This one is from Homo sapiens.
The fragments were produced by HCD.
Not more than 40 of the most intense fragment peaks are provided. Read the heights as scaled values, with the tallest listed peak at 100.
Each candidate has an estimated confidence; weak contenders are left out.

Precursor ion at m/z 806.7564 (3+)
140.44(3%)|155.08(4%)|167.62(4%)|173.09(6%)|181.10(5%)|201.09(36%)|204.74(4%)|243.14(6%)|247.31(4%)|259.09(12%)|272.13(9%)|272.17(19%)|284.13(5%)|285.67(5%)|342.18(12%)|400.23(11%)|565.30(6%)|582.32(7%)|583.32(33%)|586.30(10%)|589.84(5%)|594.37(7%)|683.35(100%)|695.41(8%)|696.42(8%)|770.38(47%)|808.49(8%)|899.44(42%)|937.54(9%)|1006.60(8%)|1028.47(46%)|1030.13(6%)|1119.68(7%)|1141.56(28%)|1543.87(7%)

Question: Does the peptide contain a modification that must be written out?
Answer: No, there is none to report.

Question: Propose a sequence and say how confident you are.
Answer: AEAPTLPLIEELLEESPGEQPR (confident, 99%)

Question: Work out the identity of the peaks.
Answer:
mz,ion
272.17,y2
400.23,y3
586.30,y5
683.35,y6
342.18,y6^2
770.38,y7
899.44,y8
1028.47,y9
1141.56,y10
201.09,b2
272.13,b3
583.32,b6
565.30,b6-H2O
173.09,a2
155.08,int. PG
243.14,int. IE
259.09,int. EE
582.32,int. PLIEE
695.41,int. PLIEEL

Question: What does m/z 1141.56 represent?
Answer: The peak at m/z 1141.56 comes from y10, that is, the last 10 residues (LEESPGEQPR), charge 1+.